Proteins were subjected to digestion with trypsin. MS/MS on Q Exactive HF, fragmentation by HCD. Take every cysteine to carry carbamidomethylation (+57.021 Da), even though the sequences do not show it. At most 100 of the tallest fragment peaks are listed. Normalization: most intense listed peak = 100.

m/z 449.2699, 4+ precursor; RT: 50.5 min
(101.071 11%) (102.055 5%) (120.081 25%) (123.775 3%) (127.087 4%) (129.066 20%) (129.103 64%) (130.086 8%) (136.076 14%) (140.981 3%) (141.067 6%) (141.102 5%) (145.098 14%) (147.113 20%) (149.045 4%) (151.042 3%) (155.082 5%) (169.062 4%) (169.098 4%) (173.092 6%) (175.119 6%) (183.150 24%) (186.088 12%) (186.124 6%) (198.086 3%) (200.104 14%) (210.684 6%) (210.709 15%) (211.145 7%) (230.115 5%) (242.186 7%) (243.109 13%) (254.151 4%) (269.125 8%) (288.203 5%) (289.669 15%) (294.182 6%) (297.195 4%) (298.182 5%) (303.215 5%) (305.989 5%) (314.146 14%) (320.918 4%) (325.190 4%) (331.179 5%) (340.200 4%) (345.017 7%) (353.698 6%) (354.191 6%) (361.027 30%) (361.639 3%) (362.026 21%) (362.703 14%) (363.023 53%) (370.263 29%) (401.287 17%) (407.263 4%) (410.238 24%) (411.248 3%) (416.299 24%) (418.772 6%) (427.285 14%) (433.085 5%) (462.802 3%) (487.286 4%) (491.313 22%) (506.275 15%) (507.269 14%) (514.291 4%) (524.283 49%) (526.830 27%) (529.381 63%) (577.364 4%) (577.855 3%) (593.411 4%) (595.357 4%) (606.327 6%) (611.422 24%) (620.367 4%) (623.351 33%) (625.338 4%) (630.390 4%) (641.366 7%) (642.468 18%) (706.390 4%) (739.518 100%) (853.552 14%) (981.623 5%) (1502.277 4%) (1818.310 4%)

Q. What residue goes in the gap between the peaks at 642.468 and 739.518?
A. The gap comes to 97.050. The residue that fits is proline (P), residue mass 97.053.

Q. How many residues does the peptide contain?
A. 17 amino acid residues.

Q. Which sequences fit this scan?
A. EGLKNVTAGANPILLRK
Probability correct: 99%
Other contenders: nothing close

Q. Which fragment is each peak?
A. y1 +K 147.113 | y2 +R 303.215 | y3 +L 416.299 | y4 +L 529.381 | y5 +I 642.468 | y6 +P 739.518 | y6^2 370.263 | y7 +N 853.552 | y7^2 427.285 | y8^2 +A 462.802 | y9 +G 981.623 | y9^2 491.313 | y10^2 +A 526.830 | y11^2 +T 577.364 | b6 641.366 | y1-H2O 129.103 | y1-NH3 130.086 | y7-NH3^2 418.772 | b2-H2O 169.062 | b4-H2O 410.238 | b5-H2O 524.283 | b6-H2O 623.351 | b7-H2O^2 362.703 | a1 102.055 | int. AG-CO 101.071 | int. AG 129.066 | int. TA-CO 145.098 | int. TA-H2O 155.082 | int. TA 173.092 | int. PI-CO 183.150 | int. AN 186.088 | int. AGA 200.104 | int. PI 211.145 | int. TAG 230.115 | int. LK 242.186 | int. GAN 243.109 | int. AGAN 314.146 | int. NPI 325.190 | int. PILLR 593.411

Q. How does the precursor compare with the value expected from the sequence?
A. The error is -1.0 ppm relative to the theoretical m/z of 449.2704.

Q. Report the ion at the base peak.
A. Peak m/z 739.518 -> y6: the last 6 residues (PILLRK), charge 1+.

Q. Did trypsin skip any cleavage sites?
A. 2 left uncut: after K4 and R16.

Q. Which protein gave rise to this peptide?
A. Chaperonin GroEL (groEL, Q18CT5), residues 101 to 117.